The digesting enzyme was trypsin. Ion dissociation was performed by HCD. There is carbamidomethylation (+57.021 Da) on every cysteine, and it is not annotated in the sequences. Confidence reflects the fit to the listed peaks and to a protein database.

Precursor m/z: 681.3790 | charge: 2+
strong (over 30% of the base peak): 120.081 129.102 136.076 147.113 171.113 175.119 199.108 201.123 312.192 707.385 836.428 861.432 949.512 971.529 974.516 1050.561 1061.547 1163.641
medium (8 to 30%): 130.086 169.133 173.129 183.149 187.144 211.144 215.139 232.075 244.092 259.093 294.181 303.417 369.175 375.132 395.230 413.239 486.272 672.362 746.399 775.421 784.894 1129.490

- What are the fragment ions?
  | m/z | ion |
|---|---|
| 1050.561 | y9 |
| 836.428 | y7 |
| 949.512 | y8 |
| 136.076 | immonium Y |
| 1163.641 | y10 |
| 171.113 | a2 |
| 175.119 | y1 |
| 199.108 | b2 |
| 312.192 | b3 |
| 707.385 | y6 |
| 215.139 | int(LT) |
| 183.149 | int(PL-CO) |
| 294.181 | b3-H2O |
| 187.144 | int(LT-CO) |
| 395.230 | b4-H2O |
| 413.239 | b4 |
| 211.144 | int(PL) |

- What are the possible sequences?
  TPLTIEQAVYAR (prob. 99%)

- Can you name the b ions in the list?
  b2, b3 and b4.

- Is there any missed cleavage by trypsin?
  Missed sites: 0.

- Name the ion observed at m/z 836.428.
  m/z 836.428 is due to y7, that is, the last 7 residues (EQAVYAR), charge 1+.

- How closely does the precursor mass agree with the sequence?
  Computed m/z 681.3748, giving +6.2 ppm error.